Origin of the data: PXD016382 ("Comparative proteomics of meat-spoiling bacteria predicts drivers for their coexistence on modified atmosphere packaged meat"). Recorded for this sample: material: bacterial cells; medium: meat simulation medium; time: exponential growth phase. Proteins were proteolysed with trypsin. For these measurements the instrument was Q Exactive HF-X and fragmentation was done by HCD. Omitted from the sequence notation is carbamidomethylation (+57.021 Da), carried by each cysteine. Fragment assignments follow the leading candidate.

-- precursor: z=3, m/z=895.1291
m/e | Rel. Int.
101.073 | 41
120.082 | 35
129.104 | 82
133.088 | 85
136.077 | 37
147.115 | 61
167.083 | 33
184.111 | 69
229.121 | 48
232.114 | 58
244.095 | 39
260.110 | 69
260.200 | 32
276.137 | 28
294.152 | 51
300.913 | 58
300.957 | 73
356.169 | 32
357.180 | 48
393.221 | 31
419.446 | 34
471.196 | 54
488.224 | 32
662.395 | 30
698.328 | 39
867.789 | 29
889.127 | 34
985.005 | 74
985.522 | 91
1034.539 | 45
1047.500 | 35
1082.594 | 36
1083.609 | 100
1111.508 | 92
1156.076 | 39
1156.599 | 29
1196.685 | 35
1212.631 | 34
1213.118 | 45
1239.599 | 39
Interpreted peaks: a1 (101.073), Imm-F (120.082), y1-H2O (129.104), Imm-Y (136.077), y1 (147.115), LD internal (229.121), a2 (232.114), DQ internal (244.095), b2 (260.110), FQ internal (276.137), y2 (294.152), b3-NH3 (356.169), LDQ internal (357.180), y3 (393.221), b4-NH3 (471.196), b4 (488.224), b6-NH3 (698.328), prec-H2O^3+ (889.127), y16^2+ (985.005), y17^2+ (1034.539), y9 (1111.508), y19^2+ (1156.076), y20^2+ (1212.631), y10 (1239.599)
Suggested sequence: QMLDQVLDIFQIKPDYDLDVM[+15.9949]K
Confidence: high, 90%
Molecular formula: C120H191N27O38S2
Monoisotopic mass: 2682.3285 Da
Protein match: UDP-N-acetylglucosamine 2-epimerase (non-hydrolyzing) (wecB, A0AAW9K2E1)
Organism: Carnobacterium maltaromaticum
Measured neutral mass: 2682.365 Da